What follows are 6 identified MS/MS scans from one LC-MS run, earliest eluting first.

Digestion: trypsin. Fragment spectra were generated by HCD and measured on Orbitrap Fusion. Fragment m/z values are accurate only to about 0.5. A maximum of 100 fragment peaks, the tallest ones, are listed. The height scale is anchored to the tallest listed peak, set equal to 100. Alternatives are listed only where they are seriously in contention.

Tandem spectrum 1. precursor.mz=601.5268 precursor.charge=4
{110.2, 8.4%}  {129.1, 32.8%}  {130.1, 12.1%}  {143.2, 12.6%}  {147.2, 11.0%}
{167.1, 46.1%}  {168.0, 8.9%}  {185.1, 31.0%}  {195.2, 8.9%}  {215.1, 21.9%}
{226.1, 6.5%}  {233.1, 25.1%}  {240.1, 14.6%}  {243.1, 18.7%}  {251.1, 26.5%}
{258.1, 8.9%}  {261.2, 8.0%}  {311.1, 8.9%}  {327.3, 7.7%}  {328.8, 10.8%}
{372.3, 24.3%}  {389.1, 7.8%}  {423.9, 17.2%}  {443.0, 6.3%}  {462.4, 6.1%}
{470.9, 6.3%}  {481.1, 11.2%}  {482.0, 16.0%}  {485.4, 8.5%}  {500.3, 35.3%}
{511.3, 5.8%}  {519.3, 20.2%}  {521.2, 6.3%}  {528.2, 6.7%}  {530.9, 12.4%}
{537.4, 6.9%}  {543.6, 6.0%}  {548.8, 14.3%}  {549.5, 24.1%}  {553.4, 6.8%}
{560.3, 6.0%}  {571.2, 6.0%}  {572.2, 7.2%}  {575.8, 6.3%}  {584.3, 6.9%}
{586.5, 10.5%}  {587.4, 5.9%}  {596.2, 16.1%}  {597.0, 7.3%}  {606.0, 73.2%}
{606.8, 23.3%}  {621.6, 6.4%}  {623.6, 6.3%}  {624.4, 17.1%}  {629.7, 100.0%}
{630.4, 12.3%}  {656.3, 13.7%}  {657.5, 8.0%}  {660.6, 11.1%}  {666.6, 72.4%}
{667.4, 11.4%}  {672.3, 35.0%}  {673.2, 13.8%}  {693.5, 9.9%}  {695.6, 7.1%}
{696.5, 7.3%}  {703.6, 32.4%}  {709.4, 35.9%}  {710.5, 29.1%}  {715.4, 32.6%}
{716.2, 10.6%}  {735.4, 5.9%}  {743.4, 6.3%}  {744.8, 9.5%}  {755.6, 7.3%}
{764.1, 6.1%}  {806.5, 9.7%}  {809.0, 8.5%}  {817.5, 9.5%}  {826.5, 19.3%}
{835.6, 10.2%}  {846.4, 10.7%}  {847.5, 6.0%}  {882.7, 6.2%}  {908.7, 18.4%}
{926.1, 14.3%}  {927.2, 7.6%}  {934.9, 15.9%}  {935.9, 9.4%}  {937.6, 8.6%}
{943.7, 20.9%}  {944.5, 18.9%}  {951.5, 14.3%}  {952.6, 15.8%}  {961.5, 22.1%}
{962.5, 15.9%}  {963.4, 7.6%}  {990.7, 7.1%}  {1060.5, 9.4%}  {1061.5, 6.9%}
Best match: EMEQAGLRPSLMVDCSHGNSNK
ID confidence: probable, 90%
Ions assigned: imm(H) 110.2 | y1-H2O 129.1 | y1 147.2 | a2 233.1 | y2-H2O or b2-H2O 243.1 | y6++ 328.8 | y7++ or b3-H2O 372.3 | y8++ 423.9 | y4 462.4 | b4-H2O 500.3 | y5 519.3 | y10++ 530.9 | b5-H2O 571.2 | b5-NH3 572.2 | y11++ 596.2 | y17+++ 606.0 | y18+++ 629.7 | y6 656.3 | b12++ or y19+++ 672.3 | y13++ 696.5 | y20+++ or b20+++ 715.4 | y7 743.4 | y14++ 744.8 | y8 846.4 | y8 13C 847.5 | y18++ 943.7 | y9 961.5 | y9 13C 962.5 | y10 1060.5 | y10 13C 1061.5

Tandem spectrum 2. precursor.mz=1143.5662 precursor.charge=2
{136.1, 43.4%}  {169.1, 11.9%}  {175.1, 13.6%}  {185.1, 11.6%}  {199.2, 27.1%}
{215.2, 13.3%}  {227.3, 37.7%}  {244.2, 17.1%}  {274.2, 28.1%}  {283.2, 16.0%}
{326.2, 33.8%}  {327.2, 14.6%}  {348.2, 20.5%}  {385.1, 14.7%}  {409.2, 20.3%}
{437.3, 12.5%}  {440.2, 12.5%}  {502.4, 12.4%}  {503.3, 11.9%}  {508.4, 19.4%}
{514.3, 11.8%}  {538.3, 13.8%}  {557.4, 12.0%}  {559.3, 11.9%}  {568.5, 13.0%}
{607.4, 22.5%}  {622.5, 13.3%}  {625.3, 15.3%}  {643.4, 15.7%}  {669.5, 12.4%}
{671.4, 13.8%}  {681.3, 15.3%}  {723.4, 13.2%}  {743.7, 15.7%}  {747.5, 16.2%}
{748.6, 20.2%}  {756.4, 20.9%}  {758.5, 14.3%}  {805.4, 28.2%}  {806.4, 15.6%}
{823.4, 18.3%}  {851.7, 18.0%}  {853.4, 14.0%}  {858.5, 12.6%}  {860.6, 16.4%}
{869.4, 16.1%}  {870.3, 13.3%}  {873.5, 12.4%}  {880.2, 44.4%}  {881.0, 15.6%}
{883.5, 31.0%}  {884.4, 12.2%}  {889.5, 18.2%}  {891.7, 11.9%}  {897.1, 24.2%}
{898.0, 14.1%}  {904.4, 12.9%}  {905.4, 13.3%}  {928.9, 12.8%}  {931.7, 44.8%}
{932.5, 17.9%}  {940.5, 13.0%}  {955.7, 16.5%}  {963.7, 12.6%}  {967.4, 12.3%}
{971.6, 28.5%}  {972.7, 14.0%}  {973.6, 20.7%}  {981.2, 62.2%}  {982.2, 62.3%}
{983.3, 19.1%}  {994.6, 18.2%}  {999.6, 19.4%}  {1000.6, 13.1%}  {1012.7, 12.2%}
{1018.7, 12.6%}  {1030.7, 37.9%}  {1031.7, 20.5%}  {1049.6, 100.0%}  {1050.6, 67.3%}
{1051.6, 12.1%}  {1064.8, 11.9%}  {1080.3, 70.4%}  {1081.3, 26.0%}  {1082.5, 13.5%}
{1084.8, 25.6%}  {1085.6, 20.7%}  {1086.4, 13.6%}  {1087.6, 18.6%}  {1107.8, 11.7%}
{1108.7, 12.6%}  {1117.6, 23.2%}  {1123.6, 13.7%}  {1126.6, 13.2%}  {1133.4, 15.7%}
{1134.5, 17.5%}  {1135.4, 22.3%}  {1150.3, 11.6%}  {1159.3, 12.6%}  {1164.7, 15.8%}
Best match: LLVVCGPCSIHDPETALEYAR
ID confidence: probable, 90%
Ions assigned: imm(Y) 136.1 | y1 175.1 | a2 199.2 | b2 227.3 | b3 326.2 | y3 409.2 | y4 538.3 | a6 557.4 | y7 823.4 | y15++ 851.7 | y16++ 880.2 | y17++ 931.7 | y18++ 981.2 | y19++ 1030.7 | y9 1049.6 | y9 13C 1050.6 | y10 1164.7

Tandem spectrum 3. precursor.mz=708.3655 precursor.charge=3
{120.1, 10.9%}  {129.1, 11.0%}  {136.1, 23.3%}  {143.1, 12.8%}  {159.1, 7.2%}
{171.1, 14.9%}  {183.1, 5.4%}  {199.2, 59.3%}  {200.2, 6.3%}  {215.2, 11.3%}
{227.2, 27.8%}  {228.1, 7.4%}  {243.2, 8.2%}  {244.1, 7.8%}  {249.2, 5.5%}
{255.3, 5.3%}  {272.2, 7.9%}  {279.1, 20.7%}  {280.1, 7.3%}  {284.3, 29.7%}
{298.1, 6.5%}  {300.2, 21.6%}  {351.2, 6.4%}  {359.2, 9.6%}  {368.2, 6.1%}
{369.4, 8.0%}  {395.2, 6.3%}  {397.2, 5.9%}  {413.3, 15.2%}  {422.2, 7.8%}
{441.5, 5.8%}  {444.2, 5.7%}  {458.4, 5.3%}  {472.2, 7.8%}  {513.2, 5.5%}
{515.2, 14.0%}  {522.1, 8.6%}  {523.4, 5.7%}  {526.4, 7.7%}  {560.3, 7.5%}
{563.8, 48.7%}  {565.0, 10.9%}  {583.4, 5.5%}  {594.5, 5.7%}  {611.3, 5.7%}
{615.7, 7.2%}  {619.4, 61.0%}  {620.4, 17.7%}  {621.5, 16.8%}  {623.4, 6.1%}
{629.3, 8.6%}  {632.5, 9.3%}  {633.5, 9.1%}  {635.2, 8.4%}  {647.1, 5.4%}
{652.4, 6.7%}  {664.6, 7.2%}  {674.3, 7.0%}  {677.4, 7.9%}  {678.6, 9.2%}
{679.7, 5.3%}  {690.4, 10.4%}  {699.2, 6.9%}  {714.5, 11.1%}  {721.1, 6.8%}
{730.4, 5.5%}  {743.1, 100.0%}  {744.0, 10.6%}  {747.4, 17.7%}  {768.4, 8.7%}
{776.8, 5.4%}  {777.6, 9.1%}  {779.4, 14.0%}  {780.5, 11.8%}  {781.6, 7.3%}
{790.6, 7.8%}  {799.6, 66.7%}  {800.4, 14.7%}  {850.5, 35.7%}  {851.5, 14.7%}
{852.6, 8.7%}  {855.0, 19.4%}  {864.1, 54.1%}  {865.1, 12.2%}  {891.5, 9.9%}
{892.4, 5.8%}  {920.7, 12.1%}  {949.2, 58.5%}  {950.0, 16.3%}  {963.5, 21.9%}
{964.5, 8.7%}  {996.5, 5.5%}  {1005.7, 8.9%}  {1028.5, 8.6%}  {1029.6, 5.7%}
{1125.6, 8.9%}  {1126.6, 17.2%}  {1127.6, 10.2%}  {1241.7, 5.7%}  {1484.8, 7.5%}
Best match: LLGLEIGADDYICKPYSPR
ID confidence: probable, 90%
Ions assigned: imm(Y) 136.1 | a2 199.2 | b2 227.2 | y2-NH3 255.3 | y2 272.2 | b3 284.3 | y3 359.2 | b4 397.2 | b5 526.4 | y9++ 563.8 | y5 619.4 | y5 13C 620.4 | y12++ 714.5 | y6-NH3 730.4 | y13++ 743.1 | y6 747.4 | y14++ 799.6 | y7 850.5 | y7 13C 851.5 | y15-H2O++ 855.0 | y15++ 864.1 | y16++ 920.7 | y17++ 949.2 | y8 963.5 | y8 13C 964.5 | y18-H2O++ 996.5 | y18++ 1005.7 | y9 1126.6 | y9 13C 1127.6 | y10 1241.7 | y13 1484.8

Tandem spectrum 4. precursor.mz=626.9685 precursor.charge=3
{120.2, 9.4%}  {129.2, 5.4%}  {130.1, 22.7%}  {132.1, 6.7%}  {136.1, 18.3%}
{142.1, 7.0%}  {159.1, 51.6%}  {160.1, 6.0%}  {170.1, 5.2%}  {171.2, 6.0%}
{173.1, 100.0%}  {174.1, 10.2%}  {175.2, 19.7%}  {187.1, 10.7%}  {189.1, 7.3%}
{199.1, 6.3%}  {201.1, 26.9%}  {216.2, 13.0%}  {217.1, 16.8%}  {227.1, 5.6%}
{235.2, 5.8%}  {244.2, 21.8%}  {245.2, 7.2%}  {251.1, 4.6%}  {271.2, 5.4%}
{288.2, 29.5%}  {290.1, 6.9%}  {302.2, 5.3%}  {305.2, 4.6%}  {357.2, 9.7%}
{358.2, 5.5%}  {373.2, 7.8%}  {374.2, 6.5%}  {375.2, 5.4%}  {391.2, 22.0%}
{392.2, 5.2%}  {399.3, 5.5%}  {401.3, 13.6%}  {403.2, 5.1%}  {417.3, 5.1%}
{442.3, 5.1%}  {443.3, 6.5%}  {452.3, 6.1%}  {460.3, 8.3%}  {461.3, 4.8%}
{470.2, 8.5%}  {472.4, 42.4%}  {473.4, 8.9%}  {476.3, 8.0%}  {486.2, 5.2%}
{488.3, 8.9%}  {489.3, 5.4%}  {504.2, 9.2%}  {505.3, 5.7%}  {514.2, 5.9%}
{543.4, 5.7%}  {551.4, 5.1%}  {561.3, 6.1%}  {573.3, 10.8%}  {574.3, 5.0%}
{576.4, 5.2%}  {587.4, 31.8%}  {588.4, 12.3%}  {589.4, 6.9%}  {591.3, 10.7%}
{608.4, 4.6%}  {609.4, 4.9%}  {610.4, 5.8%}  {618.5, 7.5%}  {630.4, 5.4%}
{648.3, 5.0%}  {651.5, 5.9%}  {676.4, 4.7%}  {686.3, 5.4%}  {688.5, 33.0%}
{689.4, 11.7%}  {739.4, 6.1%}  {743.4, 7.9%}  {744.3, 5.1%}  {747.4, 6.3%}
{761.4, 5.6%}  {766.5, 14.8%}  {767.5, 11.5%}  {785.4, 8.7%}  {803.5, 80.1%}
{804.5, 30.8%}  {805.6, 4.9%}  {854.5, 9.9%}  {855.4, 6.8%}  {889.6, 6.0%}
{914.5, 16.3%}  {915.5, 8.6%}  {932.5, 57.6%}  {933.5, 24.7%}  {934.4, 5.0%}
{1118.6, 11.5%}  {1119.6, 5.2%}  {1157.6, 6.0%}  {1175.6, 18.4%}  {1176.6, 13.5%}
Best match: SITDACIGWEDTDALLR
ID confidence: probable, 90%
Ions assigned: imm(W) 159.1 | a2 173.1 | y1 175.2 | b2 201.1 | y2-NH3 271.2 | y2 288.2 | b3 302.2 | b4-H2O 399.3 | y3 401.3 | b4 417.3 | a5 460.3 | b5-H2O 470.2 | y4 472.4 | y4 13C 473.4 | b5 488.3 | b6-H2O 573.3 | b6-H2O 13C 574.3 | y5 587.4 | b6 591.3 | b7-H2O 686.3 | y6 688.5 | y6 13C 689.4 | b8-H2O 743.4 | b8 761.4 | y7-H2O 785.4 | y7 803.5 | y7 13C 804.5 | y8-H2O 914.5 | y8-H2O 13C 915.5 | y8 932.5 | y8 13C 933.5 | y9 1118.6 | y9 13C 1119.6 | y10-H2O 1157.6 | y10 1175.6 | y10 13C 1176.6

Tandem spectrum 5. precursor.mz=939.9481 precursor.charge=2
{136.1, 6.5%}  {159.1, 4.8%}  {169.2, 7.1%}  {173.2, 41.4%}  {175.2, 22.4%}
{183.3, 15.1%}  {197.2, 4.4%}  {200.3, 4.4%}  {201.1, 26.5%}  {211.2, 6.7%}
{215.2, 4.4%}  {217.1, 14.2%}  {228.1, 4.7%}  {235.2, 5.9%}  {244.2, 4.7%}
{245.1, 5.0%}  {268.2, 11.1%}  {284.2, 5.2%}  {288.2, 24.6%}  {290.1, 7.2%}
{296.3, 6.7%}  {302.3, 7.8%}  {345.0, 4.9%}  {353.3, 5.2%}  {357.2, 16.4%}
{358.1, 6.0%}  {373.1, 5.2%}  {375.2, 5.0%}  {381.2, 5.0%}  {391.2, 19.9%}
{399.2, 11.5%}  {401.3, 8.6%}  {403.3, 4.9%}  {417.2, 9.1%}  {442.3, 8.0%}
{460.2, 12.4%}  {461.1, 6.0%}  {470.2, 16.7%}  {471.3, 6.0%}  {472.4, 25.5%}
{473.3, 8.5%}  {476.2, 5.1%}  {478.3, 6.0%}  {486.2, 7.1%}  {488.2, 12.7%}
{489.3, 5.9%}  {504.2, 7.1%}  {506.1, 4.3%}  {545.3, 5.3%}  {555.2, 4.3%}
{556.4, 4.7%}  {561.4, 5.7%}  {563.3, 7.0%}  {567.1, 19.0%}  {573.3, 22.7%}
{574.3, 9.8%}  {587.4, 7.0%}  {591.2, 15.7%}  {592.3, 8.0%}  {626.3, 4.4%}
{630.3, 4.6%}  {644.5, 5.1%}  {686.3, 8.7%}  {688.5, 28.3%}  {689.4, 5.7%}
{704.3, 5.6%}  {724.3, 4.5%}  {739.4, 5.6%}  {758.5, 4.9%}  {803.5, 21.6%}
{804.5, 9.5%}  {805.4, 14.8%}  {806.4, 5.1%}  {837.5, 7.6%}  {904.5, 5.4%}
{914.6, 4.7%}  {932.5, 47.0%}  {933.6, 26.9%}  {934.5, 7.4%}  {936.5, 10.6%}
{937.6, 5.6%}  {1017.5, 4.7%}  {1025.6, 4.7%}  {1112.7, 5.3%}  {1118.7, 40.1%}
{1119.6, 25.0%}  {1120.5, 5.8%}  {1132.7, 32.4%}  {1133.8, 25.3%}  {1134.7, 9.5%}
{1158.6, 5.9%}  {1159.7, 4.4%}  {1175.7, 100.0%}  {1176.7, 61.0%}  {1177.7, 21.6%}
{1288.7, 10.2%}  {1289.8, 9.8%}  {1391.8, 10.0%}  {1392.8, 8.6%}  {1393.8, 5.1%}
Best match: SITDACIGWEDTDALLR
ID confidence: probable, 90%
Ions assigned: imm(W) 159.1 | a2 173.2 | y1 175.2 | b2-H2O 183.3 | b2 201.1 | b3-H2O 284.2 | y2 288.2 | b3 302.3 | b4-H2O 399.2 | y3 401.3 | b4 417.2 | a5 460.2 | b5-H2O 470.2 | y4 472.4 | y4 13C 473.3 | b5 488.2 | a6 563.3 | b6-H2O 573.3 | b6-H2O 13C 574.3 | y5 587.4 | b6 591.2 | b6 13C 592.3 | b7-H2O 686.3 | y6 688.5 | y6 13C 689.4 | b7 704.3 | y7 803.5 | y7 13C 804.5 | y8-H2O 914.6 | y8 932.5 | y8 13C 933.6 | y9 1118.7 | y9 13C 1119.6 | y10-NH3 1158.6 | y10-NH3 13C 1159.7 | y10 1175.7 | y10 13C 1176.7 | y11 1288.7 | y11 13C 1289.8 | y12 1391.8 | y12 13C 1392.8

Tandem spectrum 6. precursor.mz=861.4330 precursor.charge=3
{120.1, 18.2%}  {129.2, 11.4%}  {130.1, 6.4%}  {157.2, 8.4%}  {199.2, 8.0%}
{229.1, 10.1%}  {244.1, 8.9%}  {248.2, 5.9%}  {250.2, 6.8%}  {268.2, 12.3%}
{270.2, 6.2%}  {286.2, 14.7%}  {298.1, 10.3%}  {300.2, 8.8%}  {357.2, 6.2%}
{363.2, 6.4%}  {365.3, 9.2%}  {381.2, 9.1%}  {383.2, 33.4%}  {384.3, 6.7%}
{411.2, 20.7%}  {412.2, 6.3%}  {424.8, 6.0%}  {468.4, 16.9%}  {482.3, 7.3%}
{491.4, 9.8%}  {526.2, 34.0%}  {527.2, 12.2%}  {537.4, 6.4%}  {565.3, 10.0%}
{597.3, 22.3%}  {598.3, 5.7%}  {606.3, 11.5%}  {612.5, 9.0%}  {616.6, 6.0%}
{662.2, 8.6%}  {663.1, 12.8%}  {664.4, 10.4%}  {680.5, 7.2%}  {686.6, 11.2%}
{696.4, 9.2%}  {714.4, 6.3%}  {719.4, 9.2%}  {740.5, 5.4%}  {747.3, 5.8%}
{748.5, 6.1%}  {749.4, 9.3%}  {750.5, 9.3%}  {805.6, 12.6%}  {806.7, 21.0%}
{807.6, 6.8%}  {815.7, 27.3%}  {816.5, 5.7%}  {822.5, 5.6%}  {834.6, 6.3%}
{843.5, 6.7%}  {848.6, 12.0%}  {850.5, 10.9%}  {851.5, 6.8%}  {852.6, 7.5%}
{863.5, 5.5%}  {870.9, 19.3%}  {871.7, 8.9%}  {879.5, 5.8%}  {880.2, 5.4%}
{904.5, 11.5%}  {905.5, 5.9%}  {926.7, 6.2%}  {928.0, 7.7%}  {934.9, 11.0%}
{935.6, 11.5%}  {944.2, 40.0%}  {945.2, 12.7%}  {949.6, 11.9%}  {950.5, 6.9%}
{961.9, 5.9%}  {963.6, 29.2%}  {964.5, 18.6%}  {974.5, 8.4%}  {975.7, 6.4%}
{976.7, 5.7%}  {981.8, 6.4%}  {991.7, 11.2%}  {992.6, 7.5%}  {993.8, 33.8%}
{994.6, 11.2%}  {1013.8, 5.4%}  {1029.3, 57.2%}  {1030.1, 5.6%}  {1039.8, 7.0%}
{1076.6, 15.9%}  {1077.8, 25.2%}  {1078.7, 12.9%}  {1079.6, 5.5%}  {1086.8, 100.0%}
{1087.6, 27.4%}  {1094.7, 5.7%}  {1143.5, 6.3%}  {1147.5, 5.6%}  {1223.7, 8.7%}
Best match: [-17.0265]-QDAIDAVEQHGIVFIDEIDKICK
ID confidence: probable, 90%
Ions assigned: imm(F) 120.1 | y1-H2O 129.2 | a2 199.2 | y2 250.2 | a3 270.2 | b3 298.1 | y3 363.2 | a4 383.2 | b4 411.2 | b4 13C 412.2 | y7++ 424.8 | y8++ 482.3 | y4 491.4 | b5 526.2 | b5 13C 527.2 | b11-H2O++ 565.3 | b6 597.3 | b6 13C 598.3 | y5 606.3 | y10++ 612.5 | y11++ 662.2 | y18+++ 686.6 | b7 696.4 | y6 719.4 | y14++ 815.7 | y7 848.6 | y15++ 879.5 | y16++ 944.2 | y8 963.6 | y8 13C 964.5 | y17++ 993.8 | y18++ 1029.3 | y9 1076.6 | y19-H2O++ 1077.8 | y19++ 1086.8 | b11 1147.5 | y10 1223.7